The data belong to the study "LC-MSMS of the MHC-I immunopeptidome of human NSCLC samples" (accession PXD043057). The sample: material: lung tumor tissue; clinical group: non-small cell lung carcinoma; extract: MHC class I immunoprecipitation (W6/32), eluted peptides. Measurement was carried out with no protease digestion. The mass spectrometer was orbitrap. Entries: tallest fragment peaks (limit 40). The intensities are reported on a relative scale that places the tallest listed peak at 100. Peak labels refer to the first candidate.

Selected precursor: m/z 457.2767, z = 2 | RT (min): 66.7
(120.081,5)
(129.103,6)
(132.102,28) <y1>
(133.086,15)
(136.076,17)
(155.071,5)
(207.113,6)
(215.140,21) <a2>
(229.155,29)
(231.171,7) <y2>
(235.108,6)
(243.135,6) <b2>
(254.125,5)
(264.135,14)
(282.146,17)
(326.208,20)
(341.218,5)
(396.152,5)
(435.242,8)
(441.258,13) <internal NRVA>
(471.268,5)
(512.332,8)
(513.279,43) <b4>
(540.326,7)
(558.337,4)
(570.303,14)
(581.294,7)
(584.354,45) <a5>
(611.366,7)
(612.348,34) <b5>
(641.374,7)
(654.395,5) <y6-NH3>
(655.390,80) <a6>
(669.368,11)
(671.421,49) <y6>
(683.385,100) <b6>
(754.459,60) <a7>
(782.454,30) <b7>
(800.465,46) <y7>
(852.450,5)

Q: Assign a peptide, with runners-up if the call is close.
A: LENRVAVL (very likely, 95%)